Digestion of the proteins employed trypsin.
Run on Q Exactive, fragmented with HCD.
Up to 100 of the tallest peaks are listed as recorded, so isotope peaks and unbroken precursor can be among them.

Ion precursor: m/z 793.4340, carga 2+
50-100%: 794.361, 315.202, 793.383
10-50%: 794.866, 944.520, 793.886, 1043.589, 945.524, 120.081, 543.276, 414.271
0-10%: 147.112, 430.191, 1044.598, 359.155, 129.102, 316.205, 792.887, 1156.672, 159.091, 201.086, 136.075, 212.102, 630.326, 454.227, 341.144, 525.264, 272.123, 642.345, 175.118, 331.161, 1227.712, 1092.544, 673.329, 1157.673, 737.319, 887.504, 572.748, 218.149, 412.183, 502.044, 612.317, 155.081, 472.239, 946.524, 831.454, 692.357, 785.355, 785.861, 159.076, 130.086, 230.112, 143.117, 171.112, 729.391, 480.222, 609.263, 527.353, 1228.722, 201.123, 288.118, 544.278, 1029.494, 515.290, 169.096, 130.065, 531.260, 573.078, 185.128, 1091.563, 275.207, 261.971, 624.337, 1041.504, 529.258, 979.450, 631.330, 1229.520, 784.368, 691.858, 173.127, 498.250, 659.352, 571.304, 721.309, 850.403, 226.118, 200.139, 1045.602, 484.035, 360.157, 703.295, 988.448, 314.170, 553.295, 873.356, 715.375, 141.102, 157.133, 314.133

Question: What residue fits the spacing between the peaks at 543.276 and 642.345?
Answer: The gap comes to 99.069. The residue that fits is valine (V), residue mass 99.068.

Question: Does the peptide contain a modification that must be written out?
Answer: Modified: yes (carbamidomethylation on C9).

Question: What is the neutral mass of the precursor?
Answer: The expression (m/z − 1.00728) × 2 evaluates to 1584.853 Da.

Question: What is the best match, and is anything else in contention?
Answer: ASAEALVGC[Carbamidomethyl]TVLVPAK (prob. 99%)

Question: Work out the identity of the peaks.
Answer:
147.11	y1
218.15	y2
315.20	y3
414.27	y4
527.35	y5
887.50	y8
944.52	y9
1043.59	y10
1156.67	y11
1227.71	y12
159.08	b2
230.11	b3
359.16	b4
430.19	b5
543.28	b6
642.35	b7
129.10	y1-H2O
130.09	y1-NH3
200.14	y2-H2O
201.12	y2-NH3
212.10	b3-H2O
341.14	b4-H2O
412.18	b5-H2O
525.26	b6-H2O
624.34	b7-H2O
1041.50	b11-H2O
331.16	a4
141.10	internal PA-CO
157.13	internal AL-CO
169.10	internal PA
185.13	internal AL
201.09	internal AE
272.12	internal AEA
288.12	internal SAE
314.17	internal EAL
316.21	y3 13C
360.16	b4 13C
544.28	b6 13C
945.52	y9 13C
946.52	y9 13C2
1044.60	y10 13C
1045.60	y10 13C2
1157.67	y11 13C
1228.72	y12 13C

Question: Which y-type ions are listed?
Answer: y1, y2, y3, y4, y5, y8, y9, y10, y11 and y12.

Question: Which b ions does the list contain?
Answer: b2, b3, b4, b5, b6 and b7.